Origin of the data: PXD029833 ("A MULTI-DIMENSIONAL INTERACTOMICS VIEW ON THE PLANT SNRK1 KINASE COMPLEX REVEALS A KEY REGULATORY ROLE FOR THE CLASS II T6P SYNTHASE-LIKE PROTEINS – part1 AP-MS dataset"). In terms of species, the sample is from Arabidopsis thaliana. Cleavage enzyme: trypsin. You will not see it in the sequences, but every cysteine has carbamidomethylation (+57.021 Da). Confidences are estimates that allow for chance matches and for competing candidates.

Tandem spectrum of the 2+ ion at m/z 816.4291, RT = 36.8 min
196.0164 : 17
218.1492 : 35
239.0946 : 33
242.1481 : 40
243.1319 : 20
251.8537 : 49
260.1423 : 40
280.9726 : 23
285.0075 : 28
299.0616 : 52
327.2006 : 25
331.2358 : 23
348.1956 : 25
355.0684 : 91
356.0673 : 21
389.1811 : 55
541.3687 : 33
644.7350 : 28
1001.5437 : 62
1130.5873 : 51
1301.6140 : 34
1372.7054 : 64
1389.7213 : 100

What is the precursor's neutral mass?
Take the m/z, subtract 1.00728, multiply what remains by 2, and you get 1630.844 Da.

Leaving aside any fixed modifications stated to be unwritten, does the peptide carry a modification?
No reportable modification.

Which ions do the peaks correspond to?
1372.7054 y12; 1001.5437 y9; 389.1811 b3; 1130.5873 y10; 260.1423 b2; 218.1492 y2; 1301.6140 b11; 541.3687 y5; 331.2358 y3; 243.1319 int. EL

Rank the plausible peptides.
MKELESVCNPIIAK (almost certain)

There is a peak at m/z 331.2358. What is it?
m/z 331.2358 is assigned as y3, that is, the last 3 residues (IAK), charge 1+.

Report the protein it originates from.
Heat shock 70 kDa protein 2 (HSP70-2, P22954), residues 602 to 615.

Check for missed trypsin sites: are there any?
Yes; the enzyme missed 1, after K2.